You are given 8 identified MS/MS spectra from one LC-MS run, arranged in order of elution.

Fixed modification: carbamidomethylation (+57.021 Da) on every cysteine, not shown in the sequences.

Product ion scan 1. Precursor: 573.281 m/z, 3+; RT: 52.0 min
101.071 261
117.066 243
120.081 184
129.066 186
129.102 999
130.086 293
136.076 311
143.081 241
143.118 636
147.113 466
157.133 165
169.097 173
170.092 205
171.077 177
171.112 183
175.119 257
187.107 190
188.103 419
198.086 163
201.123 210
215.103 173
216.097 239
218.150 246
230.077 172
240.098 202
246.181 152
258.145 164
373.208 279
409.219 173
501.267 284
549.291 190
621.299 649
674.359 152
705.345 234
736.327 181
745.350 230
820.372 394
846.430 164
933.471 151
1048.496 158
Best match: NTDNLADKASNALGDAK
Estimated confidence: 90%
Chemical formula: C69H116N22O29 | Calculated mass: 1716.8279 Da | Residues the ladder does not order: N1-T2, D3-K8, A9-D15
Fragment ions: 147.113 [y1]; 218.150 [y2]; 846.430 [y9]; 216.097 [b2]; 129.102 [y1-H2O]; 130.086 [y1-NH3]; 201.123 [y2-NH3]; 198.086 [b2-H2O]; 188.103 [a2]

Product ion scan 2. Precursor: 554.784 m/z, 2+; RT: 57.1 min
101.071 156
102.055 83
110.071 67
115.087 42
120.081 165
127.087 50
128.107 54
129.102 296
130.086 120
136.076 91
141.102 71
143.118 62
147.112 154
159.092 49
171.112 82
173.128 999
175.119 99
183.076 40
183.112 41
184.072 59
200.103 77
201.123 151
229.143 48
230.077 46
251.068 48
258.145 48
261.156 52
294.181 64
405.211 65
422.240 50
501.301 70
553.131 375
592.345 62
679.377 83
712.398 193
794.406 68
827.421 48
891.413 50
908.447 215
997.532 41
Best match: SINDSGLQFK
Estimated confidence: 99%
Chemical formula: C48H77N13O17 | Calculated mass: 1107.5560 Da | Residues the ladder does not order: S1-I2, G6-L7
Fragment ions: 147.112 [y1]; 294.181 [y2]; 422.240 [y3]; 592.345 [y5]; 679.377 [y6]; 794.406 [y7]; 908.447 [y8]; 201.123 [b2]; 129.102 [y1-H2O]; 130.086 [y1-NH3]; 405.211 [y3-NH3]; 891.413 [y8-NH3]; 183.112 [b2-H2O]; 173.128 [a2]; 143.118 [int(GL-CO)]; 171.112 [int(GL)]; 230.077 [int(ND)]; 258.145 [int(SGL)]; 101.071 [Q immonium]; 120.081 [F immonium]

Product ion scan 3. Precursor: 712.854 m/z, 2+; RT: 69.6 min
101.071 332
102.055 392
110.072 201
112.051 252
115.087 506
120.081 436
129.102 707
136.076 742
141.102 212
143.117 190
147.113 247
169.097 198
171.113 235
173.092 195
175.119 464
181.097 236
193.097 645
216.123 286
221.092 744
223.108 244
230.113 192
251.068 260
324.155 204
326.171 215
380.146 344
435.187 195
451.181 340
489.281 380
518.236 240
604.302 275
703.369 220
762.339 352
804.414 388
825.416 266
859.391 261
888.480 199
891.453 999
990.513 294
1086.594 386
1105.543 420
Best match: GYVDVSTVDAATAR
Estimated confidence: 99%
Chemical formula: C60H97N17O23 | Calculated mass: 1423.6943 Da | Residues the ladder does not order: G1-Y2, A10-A13
Fragment ions: 175.119 [y1]; 489.281 [y5]; 604.302 [y6]; 703.369 [y7]; 804.414 [y8]; 891.453 [y9]; 990.513 [y10]; 1105.543 [y11]; 221.092 [b2]; 435.187 [b4]; 193.097 [a2]; 173.092 [int(AT)]; 136.076 [Y immonium]

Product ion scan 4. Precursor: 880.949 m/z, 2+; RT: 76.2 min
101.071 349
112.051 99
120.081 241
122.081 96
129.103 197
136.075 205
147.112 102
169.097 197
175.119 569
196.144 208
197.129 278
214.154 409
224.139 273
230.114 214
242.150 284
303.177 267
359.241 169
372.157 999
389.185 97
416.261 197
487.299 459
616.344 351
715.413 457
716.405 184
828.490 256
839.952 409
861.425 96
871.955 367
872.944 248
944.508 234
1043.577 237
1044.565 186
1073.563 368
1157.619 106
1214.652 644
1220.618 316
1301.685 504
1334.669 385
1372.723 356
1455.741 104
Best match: QLM[+15.9949]ASGNSQLVEALQR
Estimated confidence: 99%
Chemical formula: C72H125N23O26S | Calculated mass: 1759.8887 Da | Residues the ladder does not order: Q1-L2, S8-Q9
Fragment ions: 175.119 [y1]; 303.177 [y2]; 416.261 [y3]; 487.299 [y4]; 616.344 [y5]; 715.413 [y6]; 828.490 [y7]; 1043.577 [y9]; 1157.619 [y10]; 1214.652 [y11]; 1301.685 [y12]; 1372.723 [y13]; 242.150 [b2]; 389.185 [b3]; 224.139 [b2-H2O]; 372.157 [b3-NH3]; 101.071 [a1]; 214.154 [a2]; 871.955 [parent-H2O 2+]

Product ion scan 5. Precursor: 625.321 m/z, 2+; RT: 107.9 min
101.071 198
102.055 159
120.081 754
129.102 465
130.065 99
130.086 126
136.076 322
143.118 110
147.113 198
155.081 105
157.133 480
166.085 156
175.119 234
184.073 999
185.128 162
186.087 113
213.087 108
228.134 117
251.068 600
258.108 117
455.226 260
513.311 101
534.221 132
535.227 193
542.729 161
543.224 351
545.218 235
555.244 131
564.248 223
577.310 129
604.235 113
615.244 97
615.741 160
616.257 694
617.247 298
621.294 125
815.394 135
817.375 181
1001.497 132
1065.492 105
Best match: AIEDMILM[+15.9949]AAR
Estimated confidence: 85%
Chemical formula: C52H92N14O17S2 | Calculated mass: 1248.6206 Da | Residues the ladder does not order: A1-I2, E3-I6, L7-A10
Fragment ions: 175.119 [y1]; 577.310 [y5]; 1065.492 [y9]; 185.128 [b2]; 513.311 [y5-CH4SO]; 157.133 [a2]; 102.055 [E immonium]

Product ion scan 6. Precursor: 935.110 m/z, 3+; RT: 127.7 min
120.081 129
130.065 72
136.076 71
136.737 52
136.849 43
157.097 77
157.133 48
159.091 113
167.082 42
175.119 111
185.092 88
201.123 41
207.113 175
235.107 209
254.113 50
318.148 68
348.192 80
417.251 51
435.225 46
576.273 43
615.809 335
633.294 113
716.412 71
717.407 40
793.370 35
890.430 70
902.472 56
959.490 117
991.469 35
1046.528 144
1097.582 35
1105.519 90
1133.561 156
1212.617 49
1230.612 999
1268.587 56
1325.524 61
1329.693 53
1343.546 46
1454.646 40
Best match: SFLSSSTTCESSSLVPSSGGEWILER
Estimated confidence: 90%
Chemical formula: C119H187N31O45S | Calculated mass: 2802.3018 Da | Residues the ladder does not order: S1-F2, S5-L14, G20-E21, W22-E25
Fragment ions: 175.119 [y1]; 716.412 [y5]; 902.472 [y7]; 959.490 [y8]; 1046.528 [y9]; 1133.561 [y10]; 1230.612 [y11]; 615.809 [y11 2+]; 1329.693 [y12]; 235.107 [b2]; 348.192 [b3]; 435.225 [b4]; 793.370 [b8-H2O]; 1343.546 [b13-H2O]; 207.113 [a2]; 157.097 [int(PS-CO)]; 167.082 [int(PS-H2O)]; 185.092 [int(PS)]; 201.123 [int(LS)]; 120.081 [F immonium]; 159.091 [W immonium]

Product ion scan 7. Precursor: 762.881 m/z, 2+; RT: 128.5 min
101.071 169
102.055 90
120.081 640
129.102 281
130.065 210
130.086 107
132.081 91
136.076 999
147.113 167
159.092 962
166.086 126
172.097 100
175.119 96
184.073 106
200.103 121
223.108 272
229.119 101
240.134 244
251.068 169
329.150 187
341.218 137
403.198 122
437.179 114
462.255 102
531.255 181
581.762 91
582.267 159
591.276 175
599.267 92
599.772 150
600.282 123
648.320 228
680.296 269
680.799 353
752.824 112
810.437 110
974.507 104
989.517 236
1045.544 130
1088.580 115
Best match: SYWVDLLGESVEK
Estimated confidence: 90%
Chemical formula: C70H105N15O23 | Calculated mass: 1523.7508 Da | Residues the ladder does not order: S1-W3, D5-L7, G8-E9, S10-E12
Fragment ions: 147.113 [y1]; 462.255 [y4]; 648.320 [y6]; 989.517 [y9]; 1088.580 [y10]; 437.179 [b3]; 129.102 [y1-H2O]; 130.086 [y1-NH3]; 223.108 [a2]; 102.055 [E immonium]; 136.076 [Y immonium]; 159.092 [W immonium]

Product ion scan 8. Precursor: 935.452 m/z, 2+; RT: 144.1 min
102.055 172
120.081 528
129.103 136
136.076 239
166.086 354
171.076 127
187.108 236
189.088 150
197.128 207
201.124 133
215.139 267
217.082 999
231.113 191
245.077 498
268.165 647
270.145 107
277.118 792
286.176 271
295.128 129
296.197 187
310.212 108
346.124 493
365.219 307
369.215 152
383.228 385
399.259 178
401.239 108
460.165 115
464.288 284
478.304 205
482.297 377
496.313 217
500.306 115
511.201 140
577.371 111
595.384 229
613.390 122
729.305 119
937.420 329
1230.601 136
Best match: VSVLTITDAGDSSITDEF
Estimated confidence: 90%
Chemical formula: C80H128N18O33 | Calculated mass: 1868.8891 Da | Residues the ladder does not order: V1-S2, T7-I14, T15-D16
Fragment ions: 166.086 [y1]; 295.128 [y2]; 511.201 [y4]; 187.108 [b2]; 286.176 [b3]; 399.259 [b4]; 500.306 [b5]; 613.390 [b6]; 277.118 [y2-H2O]; 268.165 [b3-H2O]; 482.297 [b5-H2O]; 595.384 [b6-H2O]; 346.124 [int(TDE)]; 401.239 [int(SVLT)]; 102.055 [E immonium]; 120.081 [F immonium]

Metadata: Biological source: Chlorella vulgaris. Sample details: material: whole cells; treatment: spark discharge; extract: pellet; time: directly processed. The digestion used trypsin. Instrument: Q Exactive; fragmentation: HCD.